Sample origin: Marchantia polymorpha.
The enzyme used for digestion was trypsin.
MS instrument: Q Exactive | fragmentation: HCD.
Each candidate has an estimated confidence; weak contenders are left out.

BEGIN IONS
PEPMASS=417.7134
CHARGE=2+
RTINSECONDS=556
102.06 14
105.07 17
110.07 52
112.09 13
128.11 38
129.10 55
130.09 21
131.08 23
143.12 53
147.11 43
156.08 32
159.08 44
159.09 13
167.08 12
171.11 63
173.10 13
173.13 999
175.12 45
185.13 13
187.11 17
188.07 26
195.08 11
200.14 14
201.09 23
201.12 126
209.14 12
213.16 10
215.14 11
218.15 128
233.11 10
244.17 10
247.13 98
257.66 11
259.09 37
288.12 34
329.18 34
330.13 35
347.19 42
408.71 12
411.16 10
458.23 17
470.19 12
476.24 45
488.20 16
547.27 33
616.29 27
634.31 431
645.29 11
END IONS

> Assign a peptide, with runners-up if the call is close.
{"SISAEEAK": 0.99}

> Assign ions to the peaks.
102.06 -> imm(E) | 129.10 -> y1-H2O | 130.09 -> y1-NH3 | 131.08 -> internal-SA-CO | 147.11 -> y1 | 159.08 -> internal-SA | 173.13 -> a2 | 200.14 -> y2-H2O | 201.09 -> internal-AE | 201.12 -> b2 | 218.15 -> y2 | 259.09 -> internal-EE | 288.12 -> internal-SAE | 329.18 -> y3-H2O | 330.13 -> internal-AEE | 347.19 -> y3 | 408.71 -> precursor-H2O^2 | 458.23 -> y4-H2O | 476.24 -> y4 | 547.27 -> y5 | 634.31 -> y6

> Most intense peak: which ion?
The peak at m/z 173.13 comes from a2, that is, the first 2 residues (SI), charge 1+, minus CO.